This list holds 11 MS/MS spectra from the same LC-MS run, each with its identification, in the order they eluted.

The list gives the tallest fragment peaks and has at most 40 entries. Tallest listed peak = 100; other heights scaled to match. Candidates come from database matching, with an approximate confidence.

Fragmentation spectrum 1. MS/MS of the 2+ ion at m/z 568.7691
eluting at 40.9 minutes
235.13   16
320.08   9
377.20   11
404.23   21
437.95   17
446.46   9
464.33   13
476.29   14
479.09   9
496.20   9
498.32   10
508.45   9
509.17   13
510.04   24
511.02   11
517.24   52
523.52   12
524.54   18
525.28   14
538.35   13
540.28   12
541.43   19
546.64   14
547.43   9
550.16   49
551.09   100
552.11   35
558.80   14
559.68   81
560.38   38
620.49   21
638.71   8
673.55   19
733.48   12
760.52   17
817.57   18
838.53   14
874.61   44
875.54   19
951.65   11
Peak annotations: 404.23 [y3+ +NDR], 517.24 [y4+ +I], 673.55 [y6+ +GV], 760.52 [y7+ +S], 817.57 [y8+ +G], 874.61 [y9+ +G], 437.95 [y9++], 377.20 [b4+], 464.33 [b5+ +S], 620.49 [b7+ +GV], 733.48 [b8+ +I], 559.68 [parent-H2O++], 875.54 [y9+ isotope]
Plausible peptides:
* DFGGSGVINDR (prob. 0.99)
Taxon: Butyrivibrio fibrisolvens

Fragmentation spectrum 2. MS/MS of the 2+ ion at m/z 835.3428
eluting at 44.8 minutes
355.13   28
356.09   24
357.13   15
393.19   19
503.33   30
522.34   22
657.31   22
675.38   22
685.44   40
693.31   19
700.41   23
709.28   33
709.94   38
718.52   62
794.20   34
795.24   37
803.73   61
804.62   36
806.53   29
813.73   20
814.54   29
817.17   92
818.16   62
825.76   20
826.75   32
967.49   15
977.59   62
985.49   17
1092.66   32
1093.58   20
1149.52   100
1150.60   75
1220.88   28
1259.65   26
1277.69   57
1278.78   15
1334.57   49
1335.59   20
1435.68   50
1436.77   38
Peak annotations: 522.34 [y4+], 685.44 [y5+ +Y], 814.54 [y6+ +E], 977.59 [y7+ +Y], 1092.66 [y8+ +D], 1149.52 [y9+ +G], 1220.88 [y10+ +A], 1277.69 [y11+ +G], 1334.57 [y12+ +G], 1435.68 [y13+ +T], 718.52 [y13++], 393.19 [b4+], 693.31 [b8+], 985.49 [b10+ +YE], 503.33 [b6-H2O+], 675.38 [b8-H2O+], 967.49 [b10-H2O+], 1259.65 [b12-H2O+ or y11-H2O+], 826.75 [parent-H2O++], 1093.58 [y8+ isotope], 1150.60 [y9+ isotope], 1278.78 [y11+ isotope], 1335.59 [y12+ isotope], 1436.77 [y13+ isotope]
Plausible peptides:
* SM(ox)TGGAGDYEYEFAR (prob. 0.99)
Taxon: Butyrivibrio fibrisolvens

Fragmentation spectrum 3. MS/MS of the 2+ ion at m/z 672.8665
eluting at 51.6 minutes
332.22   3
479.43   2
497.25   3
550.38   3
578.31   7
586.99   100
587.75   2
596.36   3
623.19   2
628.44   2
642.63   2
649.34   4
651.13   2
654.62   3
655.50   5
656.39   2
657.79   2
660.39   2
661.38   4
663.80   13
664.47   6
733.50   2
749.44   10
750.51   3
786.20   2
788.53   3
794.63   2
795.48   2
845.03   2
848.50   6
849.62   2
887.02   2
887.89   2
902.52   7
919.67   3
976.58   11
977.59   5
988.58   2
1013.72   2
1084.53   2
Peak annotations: 332.22 [y4+], 550.38 [y6+ +FA], 749.44 [y8+ +AQ], 848.50 [y9+ +V], 919.67 [y10+ +A], 976.58 [y11+ +G], 586.99 [y13++ +PV], 497.25 [b6+], 596.36 [b7+ +V], 795.48 [b9+ +AQ], 1084.53 [b12+ +FAA], 661.38 [y7-NH3+], 902.52 [y10-NH3+], 578.31 [b7-H2O+], 649.34 [b8-H2O+], 663.80 [parent-H2O++], 750.51 [y8+ isotope], 849.62 [y9+ isotope], 977.59 [y11+ isotope]
Plausible peptides:
* ATPVGAVAQFAAGGK (prob. 0.99)
Taxon: Butyrivibrio fibrisolvens

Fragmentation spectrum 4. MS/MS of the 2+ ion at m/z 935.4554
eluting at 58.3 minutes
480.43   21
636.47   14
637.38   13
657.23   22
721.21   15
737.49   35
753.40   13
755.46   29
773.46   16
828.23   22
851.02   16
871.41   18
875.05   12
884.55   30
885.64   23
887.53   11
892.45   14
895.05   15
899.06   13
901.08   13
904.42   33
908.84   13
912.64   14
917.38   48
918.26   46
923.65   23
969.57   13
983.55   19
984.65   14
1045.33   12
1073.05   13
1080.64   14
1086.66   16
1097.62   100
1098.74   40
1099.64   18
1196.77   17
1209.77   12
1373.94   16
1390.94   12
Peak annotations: 480.43 [y4+], 636.47 [y6+ +GV], 737.49 [y7+ +T], 884.55 [y8+ +M(ox)], 983.55 [y9+ +V], 1097.62 [y10+ +N], 1196.77 [y11+ +V], 828.23 [y15++], 773.46 [b7+], 887.53 [b8+ +N], 1080.64 [y10-NH3+], 755.46 [b7-H2O+], 969.57 [b9-NH3+], 984.65 [y9+ isotope], 1098.74 [y10+ isotope]
Plausible peptides:
* NTELDTVNVM(ox)TGVFTGR (prob. 0.99)
Taxon: Butyrivibrio fibrisolvens

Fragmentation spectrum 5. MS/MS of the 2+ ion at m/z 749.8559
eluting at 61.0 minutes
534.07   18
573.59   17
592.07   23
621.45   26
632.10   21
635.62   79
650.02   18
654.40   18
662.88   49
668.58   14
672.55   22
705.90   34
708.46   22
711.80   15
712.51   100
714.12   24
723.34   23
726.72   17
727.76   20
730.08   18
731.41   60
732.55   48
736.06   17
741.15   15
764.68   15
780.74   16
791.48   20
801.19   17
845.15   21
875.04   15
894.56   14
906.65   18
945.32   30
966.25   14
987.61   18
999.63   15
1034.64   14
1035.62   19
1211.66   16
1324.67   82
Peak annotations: 708.46 [y7+], 999.63 [y10+ +AGY], 791.48 [b8+], 1211.66 [b12+], 1324.67 [b13+ +I], 741.15 [parent-H2O++]
Plausible peptides:
* AAVEEAGYEYAGIVG (prob. 0.90)
Taxon: Butyrivibrio fibrisolvens

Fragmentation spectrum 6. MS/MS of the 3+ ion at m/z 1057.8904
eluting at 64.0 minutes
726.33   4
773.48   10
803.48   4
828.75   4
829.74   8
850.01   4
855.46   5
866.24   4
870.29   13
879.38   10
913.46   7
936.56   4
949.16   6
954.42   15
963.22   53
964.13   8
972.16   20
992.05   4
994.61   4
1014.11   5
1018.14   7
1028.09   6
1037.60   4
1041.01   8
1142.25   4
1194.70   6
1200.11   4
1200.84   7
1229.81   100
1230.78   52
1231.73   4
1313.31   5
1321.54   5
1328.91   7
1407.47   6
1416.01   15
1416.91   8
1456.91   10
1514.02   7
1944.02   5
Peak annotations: 773.48 [y7+], 1229.81 [y11+], 1328.91 [y12+ +V], 1416.01 [y13+ +S], 936.56 [y18++], 803.48 [b9+], 829.74 [b18++], 879.38 [b19++ +V], 972.16 [b21++ +SV], 1200.11 [b25++], 1321.54 [b27++ +NQ], 1407.47 [b29++ +GD], 1456.91 [b30++ +V], 992.05 [y19-H2O++], 954.42 [b11-NH3+], 870.29 [b19-H2O++], 913.46 [b20-H2O++], 963.22 [b21-H2O++], 1230.78 [y11+ isotope], 1416.91 [y13+ isotope]
Plausible peptides:
* GDTATGATKPATVETGAQVSVPLFVNQGDVIK (prob. 0.90)
Taxon: Butyrivibrio fibrisolvens

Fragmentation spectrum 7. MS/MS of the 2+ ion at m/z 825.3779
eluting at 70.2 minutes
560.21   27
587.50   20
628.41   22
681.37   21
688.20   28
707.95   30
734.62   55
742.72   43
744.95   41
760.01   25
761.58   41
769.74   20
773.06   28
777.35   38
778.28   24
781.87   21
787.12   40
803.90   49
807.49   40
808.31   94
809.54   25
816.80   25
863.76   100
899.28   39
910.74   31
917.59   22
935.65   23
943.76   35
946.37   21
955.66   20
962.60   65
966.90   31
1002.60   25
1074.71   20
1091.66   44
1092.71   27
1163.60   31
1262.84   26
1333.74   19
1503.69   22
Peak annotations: 587.50 [y6+], 734.62 [y7+ +M(ox)], 962.60 [y9+ +EV], 1091.66 [y10+ +E], 688.20 [b6+], 1262.84 [b11+], 1333.74 [b12+ +A], 1503.69 [b14+ +GL], 1074.71 [y10-NH3+], 816.80 [parent-H2O++], 1092.71 [y10+ isotope]
Plausible peptides:
* (pyro)-QDNFAEEVM(ox)AQAGLK (prob. 0.99)
Taxon: Butyrivibrio fibrisolvens

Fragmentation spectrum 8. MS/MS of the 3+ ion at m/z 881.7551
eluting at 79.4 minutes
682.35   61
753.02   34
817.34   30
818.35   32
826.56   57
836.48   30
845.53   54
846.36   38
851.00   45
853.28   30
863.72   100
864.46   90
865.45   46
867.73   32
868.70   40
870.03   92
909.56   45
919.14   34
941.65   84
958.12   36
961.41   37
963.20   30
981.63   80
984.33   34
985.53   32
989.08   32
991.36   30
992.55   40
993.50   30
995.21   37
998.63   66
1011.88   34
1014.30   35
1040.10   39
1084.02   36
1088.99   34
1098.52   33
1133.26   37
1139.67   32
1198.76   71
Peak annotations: 682.35 [y6+], 909.56 [y8+ +NL], 753.02 [y13++], 826.56 [y14++ +F], 1014.30 [y17++ +VEF], 845.53 [b7+], 992.55 [b8+ +F], 1139.67 [b9+ +F], 981.63 [b16++], 1198.76 [b20++], 846.36 [b7+ isotope], 993.50 [b8+ isotope]
Plausible peptides:
* VTTEWVEFFTSDEYNLSSFITK (prob. 0.90)
Taxon: Butyrivibrio fibrisolvens

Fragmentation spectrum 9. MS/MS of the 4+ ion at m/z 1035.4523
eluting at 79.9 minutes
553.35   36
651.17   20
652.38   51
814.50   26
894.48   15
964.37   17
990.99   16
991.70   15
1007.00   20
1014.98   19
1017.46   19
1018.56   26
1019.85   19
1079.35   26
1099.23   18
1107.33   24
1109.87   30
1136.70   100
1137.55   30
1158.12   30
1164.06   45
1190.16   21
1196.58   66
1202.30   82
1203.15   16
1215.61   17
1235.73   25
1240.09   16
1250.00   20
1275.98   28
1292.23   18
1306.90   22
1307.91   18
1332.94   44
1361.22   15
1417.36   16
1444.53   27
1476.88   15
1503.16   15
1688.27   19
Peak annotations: 553.35 [y5+], 652.38 [y6+ +V], 894.48 [y8+ +EI], 1235.73 [y11+ +VNQ], 1306.90 [y12+ +A], 964.37 [y17++], 1079.35 [y19++ +TE], 1202.30 [y21++ +MD], 1275.98 [y22++ +F], 1332.94 [y23++ +N], 814.50 [b6+], 1215.61 [b10+], 1107.33 [b18++], 1417.36 [b23++], 1136.70 [y10+ or y20++], 1307.91 [y12+ isotope]
Plausible peptides:
* DMQYLYNDGDLFNFMDTESYEQIAVNQEIVGDSM(ox)K (prob. 0.90)
Taxon: Butyrivibrio fibrisolvens

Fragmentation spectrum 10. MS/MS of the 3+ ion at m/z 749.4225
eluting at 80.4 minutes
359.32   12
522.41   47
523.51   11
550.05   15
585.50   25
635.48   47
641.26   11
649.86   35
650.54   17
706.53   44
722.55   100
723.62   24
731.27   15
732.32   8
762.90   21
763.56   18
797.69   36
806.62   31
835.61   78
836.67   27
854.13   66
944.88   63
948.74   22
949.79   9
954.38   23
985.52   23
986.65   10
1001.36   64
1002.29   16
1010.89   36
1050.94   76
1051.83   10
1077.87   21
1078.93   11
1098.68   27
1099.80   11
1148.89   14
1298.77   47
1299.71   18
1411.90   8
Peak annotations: 359.32 [y3+ +LVK], 522.41 [y4+ +Y], 635.48 [y5+ +L], 722.55 [y6+ +S], 835.61 [y7+ +I], 948.74 [y8+ +L], 1077.87 [y9+ +E], 1148.89 [y10+ +A], 954.38 [y17++], 1010.89 [y18++ +I], 985.52 [b9+], 1098.68 [b10+ +I], 550.05 [b10++], 585.50 [b11++ +A], 1298.77 [b12+ +E], 649.86 [b12++], 1411.90 [b13+ +L], 706.53 [b13++], 762.90 [b14++ +I], 806.62 [b15++ +S], 944.88 [b17++ +LY], 1001.36 [b18++ +L], 1050.94 [b19++ +V], 797.69 [b15-H2O++], 854.13 [b16-H2O++], 523.51 [y4+ isotope], 723.62 [y6+ isotope], 836.67 [y7+ isotope], 949.79 [y8+ isotope], 986.65 [b9+ isotope], 1078.93 [y9+ isotope], 1099.80 [b10+ isotope], 1299.71 [b12+ isotope]
Plausible peptides:
* ILIVDDDSNIAELISLYLVK (prob. 0.99)
Taxon: Butyrivibrio fibrisolvens

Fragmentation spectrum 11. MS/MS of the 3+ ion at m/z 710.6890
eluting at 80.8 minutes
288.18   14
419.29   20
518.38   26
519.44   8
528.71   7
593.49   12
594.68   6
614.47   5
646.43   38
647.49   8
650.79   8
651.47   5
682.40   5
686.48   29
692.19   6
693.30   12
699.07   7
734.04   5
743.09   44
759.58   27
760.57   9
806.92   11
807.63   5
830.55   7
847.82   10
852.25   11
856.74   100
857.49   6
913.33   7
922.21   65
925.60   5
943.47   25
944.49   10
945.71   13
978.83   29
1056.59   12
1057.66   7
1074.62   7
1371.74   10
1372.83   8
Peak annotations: 288.18 [y2+ +LR], 419.29 [y3+ +M], 518.38 [y4+ +V], 646.43 [y5+ +Q], 759.58 [y6+ +I], 830.55 [y7+ +A], 945.71 [y8+ +D], 1074.62 [y9+ +E], 852.25 [y14++], 614.47 [b5+], 943.47 [b8+ +DDV], 1056.59 [b9+ +L], 593.49 [b10++ +E], 650.79 [b11++ +D], 1371.74 [b12+ +A], 686.48 [b12++], 743.09 [b13++ +I], 806.92 [b14++ +Q], 856.74 [b15++ +V], 922.21 [b16++ +M], 978.83 [b17++ +L], 925.60 [b8-H2O+], 734.04 [b13-H2O++], 519.44 [y4+ isotope], 647.49 [y5+ isotope], 760.57 [y6+ isotope], 944.49 [b8+ isotope], 1057.66 [b9+ isotope], 1372.83 [b12+ isotope]
Plausible peptides:
* QVAEWDDVLEDAIQVMLR (prob. 0.99)
Taxon: Butyrivibrio fibrisolvens

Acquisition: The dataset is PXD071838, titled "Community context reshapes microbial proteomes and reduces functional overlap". The protein sample was treated with trypsin for digestion. These are CID spectra. The fragment scans are low resolution (about ±0.5 m/z).